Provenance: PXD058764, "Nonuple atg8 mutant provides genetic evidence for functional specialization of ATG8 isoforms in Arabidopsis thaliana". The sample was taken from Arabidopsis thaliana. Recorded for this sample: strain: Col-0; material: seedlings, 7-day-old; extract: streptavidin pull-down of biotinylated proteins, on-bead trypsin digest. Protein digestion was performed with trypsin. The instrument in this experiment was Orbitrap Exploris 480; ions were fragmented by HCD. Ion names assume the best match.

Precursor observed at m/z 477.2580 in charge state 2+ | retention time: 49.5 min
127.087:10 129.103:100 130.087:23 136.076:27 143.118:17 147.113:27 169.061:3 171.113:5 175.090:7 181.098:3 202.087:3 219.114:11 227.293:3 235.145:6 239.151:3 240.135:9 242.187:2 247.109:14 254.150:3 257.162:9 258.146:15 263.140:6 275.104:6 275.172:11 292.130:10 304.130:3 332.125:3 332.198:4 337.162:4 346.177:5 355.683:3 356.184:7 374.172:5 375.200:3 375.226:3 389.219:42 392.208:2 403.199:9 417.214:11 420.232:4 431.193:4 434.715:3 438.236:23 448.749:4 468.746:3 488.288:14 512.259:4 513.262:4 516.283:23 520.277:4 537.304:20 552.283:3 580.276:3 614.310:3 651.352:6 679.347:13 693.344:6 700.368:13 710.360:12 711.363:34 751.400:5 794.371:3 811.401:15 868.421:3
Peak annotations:
y1	147.113
y2	275.172
y3	438.236
y4	537.304
y5	700.368
b3	254.150
b4	417.214
b5	516.283
b6	679.347
y1-H2O	129.103
y1-NH3	130.087
y2-H2O	257.162
y2-NH3	258.146
y4-NH3	520.277
a4	389.219
a5	488.288
a6	651.352
precursor-NH3(2+)	468.746
imm. Y	136.076
Peptide candidates: {"PVGYVYQK": "98%"}
Molecular formula: C46H68N10O12 | Calculated mass: 952.5018 Da | Precursor error: -0.4 ppm | Measured neutral mass: 952.501 Da | Specificity: one end was not made by the enzyme | Stretches of unproven order: P1-G3